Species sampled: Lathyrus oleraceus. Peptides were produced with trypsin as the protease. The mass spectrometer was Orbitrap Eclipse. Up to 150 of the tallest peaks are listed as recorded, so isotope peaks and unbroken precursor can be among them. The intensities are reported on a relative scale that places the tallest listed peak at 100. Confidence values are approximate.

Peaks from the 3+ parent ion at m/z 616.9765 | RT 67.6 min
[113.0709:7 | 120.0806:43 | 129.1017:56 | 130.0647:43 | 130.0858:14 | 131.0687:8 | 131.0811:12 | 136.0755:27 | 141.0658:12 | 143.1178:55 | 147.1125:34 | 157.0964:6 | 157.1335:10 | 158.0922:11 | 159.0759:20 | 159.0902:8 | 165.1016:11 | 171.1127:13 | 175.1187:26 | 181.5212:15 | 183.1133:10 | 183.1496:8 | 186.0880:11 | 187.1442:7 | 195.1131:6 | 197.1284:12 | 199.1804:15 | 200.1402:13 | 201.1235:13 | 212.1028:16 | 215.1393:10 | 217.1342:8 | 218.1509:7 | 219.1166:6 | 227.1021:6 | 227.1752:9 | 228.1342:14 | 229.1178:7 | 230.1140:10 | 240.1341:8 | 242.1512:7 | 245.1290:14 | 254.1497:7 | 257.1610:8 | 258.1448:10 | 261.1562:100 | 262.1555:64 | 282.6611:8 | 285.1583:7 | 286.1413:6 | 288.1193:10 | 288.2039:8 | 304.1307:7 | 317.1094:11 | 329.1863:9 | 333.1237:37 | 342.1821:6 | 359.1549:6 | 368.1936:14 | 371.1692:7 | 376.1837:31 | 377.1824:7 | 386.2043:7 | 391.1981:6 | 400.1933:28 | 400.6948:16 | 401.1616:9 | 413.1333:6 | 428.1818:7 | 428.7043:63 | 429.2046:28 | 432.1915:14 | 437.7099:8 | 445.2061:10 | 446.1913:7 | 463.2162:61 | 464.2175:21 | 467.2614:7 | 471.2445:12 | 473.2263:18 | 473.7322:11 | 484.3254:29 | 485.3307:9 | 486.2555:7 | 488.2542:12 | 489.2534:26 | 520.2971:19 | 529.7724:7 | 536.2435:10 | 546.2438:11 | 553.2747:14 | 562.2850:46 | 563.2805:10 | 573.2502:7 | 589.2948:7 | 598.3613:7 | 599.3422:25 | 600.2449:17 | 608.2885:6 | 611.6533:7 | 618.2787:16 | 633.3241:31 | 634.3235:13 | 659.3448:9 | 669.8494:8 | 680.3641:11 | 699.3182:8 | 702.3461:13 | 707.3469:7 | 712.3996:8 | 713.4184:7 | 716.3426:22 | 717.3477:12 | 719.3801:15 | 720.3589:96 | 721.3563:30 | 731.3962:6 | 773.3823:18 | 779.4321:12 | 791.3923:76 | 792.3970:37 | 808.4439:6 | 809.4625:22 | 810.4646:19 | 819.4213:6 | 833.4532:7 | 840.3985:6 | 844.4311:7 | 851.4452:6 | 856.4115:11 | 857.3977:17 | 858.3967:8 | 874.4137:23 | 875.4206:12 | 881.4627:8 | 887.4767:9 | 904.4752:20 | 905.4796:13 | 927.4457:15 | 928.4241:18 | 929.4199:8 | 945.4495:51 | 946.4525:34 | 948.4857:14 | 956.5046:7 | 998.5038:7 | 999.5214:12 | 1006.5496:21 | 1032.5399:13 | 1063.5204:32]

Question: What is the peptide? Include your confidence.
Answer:
- NAM[+15.9949]VGGAVTGALASAVSN[+0.9840]NK: 95%

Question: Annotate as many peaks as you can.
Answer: y1-H2O at 129.10; y1-NH3 at 130.09; y2++ at 131.08; TG-H2O internal at 141.07; AV-CO internal at 143.12; y1 at 147.11; VG internal at 157.10; a2 at 158.09; TG internal at 159.08; AV internal at 171.11; VT-H2O internal at 183.11; b2 at 186.09; VT internal at 201.12; TGA-H2O internal at 212.10; GAV internal at 228.13; TGA internal at 230.11; VTG-H2O internal at 240.13; GAL internal at 242.15; VTG internal at 258.14; y2 at 261.16; VGGA internal at 285.16; M[+15.9949]VG internal at 304.13; SN[+0.9840]N internal at 317.11; b3 at 333.12; y3-NH3 at 359.15; b4-CH4SO at 368.19; y3 at 376.18; b4 at 432.19; y4-H2O at 445.21; y4-NH3 at 446.19; y4 at 463.22; y4 iso1 at 464.22; y10++ at 488.25; b7-CH4SO at 553.27; y5 at 562.29; b7-NH3 at 600.24; y6 at 633.32; y6 iso1 at 634.32; b8-NH3 at 699.32; y7-H2O at 702.35; b8 at 716.34; b8 iso1 at 717.35; y7 at 720.36; y7 iso1 at 721.36; y8-H2O at 773.38; y8 at 791.39; y8 iso1 at 792.40; b10 at 874.41; b10 iso1 at 875.42; y9 at 904.48; y9 iso1 at 905.48; b11-H2O at 927.45; b11-NH3 at 928.42; b11-NH3 iso1 at 929.42; b11 at 945.45; b11 iso1 at 946.45; y11 at 1032.54

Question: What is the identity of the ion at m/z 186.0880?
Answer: The peak at m/z 186.0880 is b2: the first 2 residues (NA), charge 1+.

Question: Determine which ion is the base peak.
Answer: m/z 261.1562 corresponds to y2, i.e. the last 2 residues (NK), charge 1+.

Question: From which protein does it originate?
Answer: Outer envelope pore protein 16 (KIW84_057846, A0A9D4X498, Pisum sativum), residues 102 to 121.

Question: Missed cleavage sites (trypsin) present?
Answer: It has none.